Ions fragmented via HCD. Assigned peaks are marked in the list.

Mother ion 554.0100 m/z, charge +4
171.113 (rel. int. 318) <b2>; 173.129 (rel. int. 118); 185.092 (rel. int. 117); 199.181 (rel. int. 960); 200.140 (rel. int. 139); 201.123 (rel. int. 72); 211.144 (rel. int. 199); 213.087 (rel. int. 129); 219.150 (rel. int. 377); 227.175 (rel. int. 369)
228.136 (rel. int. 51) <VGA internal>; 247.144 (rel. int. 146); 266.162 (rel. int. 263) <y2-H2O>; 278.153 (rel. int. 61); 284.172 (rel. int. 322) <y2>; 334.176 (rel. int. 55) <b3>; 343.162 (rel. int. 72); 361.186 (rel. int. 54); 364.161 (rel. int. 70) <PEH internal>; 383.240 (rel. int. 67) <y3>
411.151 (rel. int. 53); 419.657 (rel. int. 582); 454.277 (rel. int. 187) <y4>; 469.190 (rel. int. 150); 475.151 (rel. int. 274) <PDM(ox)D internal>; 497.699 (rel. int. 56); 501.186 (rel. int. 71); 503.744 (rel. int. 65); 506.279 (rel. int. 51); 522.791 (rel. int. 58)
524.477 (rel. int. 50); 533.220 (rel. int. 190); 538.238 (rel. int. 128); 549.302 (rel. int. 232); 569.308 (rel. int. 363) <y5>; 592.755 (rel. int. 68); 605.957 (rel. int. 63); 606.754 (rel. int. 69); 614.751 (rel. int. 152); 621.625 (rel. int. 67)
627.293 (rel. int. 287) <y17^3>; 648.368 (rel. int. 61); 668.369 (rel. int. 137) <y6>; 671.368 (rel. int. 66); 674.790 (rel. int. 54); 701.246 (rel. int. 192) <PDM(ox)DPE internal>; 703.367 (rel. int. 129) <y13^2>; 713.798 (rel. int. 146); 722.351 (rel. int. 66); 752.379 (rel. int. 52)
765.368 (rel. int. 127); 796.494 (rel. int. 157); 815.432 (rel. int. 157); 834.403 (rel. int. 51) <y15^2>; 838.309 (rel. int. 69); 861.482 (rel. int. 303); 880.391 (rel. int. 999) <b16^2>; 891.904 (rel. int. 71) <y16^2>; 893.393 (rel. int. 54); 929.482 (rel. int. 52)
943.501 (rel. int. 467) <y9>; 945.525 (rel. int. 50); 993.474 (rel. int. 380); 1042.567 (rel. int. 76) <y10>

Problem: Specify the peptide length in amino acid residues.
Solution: Residues: 20.

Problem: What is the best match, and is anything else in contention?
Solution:
1. GLYPDM(ox)DPEHVGAFVDAVHK | 0.90

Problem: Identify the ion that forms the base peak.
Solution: m/z 880.391 corresponds to b16^2, i.e. the first 16 residues (GLYPDMDPEHVGAFVD), charge 2+.

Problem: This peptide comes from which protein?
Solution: Uroporphyrinogen decarboxylase (UROD, P06132), residues 340 to 359.

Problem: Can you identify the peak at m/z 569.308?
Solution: m/z 569.308: y5, the last 5 residues (DAVHK), charge 1+.

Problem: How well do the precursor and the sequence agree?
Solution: m/z calculated: 554.0138. Resulting error: -6.8 ppm.